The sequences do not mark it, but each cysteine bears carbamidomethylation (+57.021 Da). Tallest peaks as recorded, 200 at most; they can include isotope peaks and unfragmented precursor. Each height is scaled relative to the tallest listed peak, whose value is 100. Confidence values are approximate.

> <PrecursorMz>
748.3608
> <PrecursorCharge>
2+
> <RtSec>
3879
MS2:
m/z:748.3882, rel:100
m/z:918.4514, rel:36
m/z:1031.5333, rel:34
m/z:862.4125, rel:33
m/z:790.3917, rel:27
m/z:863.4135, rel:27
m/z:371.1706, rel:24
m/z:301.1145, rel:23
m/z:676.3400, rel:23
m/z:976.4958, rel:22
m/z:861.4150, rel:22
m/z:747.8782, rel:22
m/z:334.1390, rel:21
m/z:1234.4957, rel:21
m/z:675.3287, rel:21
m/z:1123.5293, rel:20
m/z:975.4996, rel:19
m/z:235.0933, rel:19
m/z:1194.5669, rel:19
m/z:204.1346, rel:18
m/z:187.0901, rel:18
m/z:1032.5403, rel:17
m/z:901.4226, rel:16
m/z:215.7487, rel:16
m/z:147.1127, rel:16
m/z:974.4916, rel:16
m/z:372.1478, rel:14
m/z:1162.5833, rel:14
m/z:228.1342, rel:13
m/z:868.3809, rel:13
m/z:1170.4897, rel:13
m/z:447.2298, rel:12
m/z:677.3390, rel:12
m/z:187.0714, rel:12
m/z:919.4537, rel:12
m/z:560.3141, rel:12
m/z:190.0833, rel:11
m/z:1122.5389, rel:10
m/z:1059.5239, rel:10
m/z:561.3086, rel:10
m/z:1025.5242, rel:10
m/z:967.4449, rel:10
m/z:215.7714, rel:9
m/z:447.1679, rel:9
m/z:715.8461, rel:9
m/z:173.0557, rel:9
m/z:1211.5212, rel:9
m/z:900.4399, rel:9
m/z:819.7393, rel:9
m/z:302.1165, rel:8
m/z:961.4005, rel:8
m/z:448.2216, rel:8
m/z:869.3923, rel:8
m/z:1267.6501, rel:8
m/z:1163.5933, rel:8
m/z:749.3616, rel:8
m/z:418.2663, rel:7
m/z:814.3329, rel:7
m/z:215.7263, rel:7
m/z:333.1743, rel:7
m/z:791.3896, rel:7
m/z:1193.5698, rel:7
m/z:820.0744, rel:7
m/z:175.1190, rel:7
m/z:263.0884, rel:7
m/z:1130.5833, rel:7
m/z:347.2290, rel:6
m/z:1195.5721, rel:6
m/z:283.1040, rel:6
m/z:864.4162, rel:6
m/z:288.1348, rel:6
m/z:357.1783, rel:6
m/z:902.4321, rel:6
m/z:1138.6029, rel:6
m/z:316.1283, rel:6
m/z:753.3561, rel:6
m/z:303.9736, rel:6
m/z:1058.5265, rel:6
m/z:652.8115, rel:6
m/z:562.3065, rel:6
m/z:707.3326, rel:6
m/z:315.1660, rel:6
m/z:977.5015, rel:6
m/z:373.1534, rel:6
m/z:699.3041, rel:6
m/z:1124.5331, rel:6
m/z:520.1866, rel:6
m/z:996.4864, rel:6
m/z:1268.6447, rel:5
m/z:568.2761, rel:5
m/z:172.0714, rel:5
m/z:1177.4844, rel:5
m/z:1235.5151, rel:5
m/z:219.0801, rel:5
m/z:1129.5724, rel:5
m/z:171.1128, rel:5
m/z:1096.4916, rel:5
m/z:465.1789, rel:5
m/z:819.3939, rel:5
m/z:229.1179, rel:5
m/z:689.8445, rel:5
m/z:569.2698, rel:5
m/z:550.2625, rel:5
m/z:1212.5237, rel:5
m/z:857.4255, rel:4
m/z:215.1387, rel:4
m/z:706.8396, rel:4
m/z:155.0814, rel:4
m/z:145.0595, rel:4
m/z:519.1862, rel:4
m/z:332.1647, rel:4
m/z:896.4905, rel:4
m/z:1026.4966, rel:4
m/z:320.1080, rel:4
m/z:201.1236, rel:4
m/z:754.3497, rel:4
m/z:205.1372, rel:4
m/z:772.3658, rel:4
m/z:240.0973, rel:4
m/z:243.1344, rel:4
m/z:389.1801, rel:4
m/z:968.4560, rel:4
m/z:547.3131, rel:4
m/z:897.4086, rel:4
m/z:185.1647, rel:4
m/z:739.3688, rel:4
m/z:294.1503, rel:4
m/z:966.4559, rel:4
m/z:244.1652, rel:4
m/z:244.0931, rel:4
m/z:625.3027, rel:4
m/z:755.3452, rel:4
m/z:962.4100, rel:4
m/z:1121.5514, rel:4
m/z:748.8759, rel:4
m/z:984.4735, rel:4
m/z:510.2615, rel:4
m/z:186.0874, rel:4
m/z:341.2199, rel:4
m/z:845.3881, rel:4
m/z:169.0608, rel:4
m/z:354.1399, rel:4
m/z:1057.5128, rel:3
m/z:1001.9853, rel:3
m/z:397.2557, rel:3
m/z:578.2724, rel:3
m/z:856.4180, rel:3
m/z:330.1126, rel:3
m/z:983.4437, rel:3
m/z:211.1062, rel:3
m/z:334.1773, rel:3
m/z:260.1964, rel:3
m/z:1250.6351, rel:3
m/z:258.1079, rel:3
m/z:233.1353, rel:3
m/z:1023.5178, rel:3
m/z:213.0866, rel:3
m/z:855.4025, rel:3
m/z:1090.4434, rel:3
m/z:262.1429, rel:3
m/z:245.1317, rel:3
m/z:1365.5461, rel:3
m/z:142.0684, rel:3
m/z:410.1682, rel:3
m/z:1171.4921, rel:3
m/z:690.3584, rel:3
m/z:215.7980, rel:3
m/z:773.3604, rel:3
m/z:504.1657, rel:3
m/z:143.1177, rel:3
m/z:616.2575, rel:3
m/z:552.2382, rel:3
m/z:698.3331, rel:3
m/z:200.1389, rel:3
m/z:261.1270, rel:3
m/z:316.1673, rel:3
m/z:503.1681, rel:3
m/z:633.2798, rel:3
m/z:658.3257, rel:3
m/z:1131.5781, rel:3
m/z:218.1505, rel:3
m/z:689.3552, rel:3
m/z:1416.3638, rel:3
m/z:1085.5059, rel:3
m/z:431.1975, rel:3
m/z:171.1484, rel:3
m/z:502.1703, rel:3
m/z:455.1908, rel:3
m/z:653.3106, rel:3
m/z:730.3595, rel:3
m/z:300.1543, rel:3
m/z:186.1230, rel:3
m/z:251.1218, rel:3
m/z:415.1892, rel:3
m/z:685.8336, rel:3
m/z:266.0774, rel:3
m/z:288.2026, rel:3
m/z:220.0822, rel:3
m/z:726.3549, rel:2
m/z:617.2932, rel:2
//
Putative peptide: EGFMLQNEEASIK
Estimated confidence: secure, 99%
Mods: none | Monoisotopic mass: 1494.7024 Da | Bond coverage: 10 of 12 | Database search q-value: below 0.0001 | Source protein: Guanylate binding protein family member 6 (LOC513659, F1N1I1) | Organism: Bos taurus | Order not shown by the fragments: E1-G2, N7-E8
What each peak is: 147.11 is y1, 169.06 is b2-H2O, 187.07 is b2, 260.20 is y2, 316.13 is b3-H2O, 334.14 is b3, 347.23 is y3, 418.27 is y4, 447.17 is b4-H2O, 465.18 is b4, 547.31 is y5, 675.33 is y12-NH3++, 790.39 is y7, 791.39 is y7 isotope, 900.44 is y8-H2O, 901.42 is y8-NH3, 902.43 is y8-NH3 isotope, 918.45 is y8, 919.45 is y8 isotope, 1031.53 is y9, 1032.54 is y9 isotope, 1162.58 is y10, 1163.59 is y10 isotope
Probable second peptide in the scan: DGQAM(ox)LWDLNEGK, charge 2, m/z 746.84; its peaks: 173.06 is b2, 204.13 is y2, 301.11 is b3, 333.17 is y3, 372.15 is b4, 519.19 is b5, 861.42 is y7, 974.49 is y8

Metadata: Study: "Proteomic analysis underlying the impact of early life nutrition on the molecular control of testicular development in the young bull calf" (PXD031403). Taxonomy: Bos taurus. The sample: material: testes parenchyma. Enzyme: trypsin. Mass spectrometer Q Exactive, fragmentation HCD.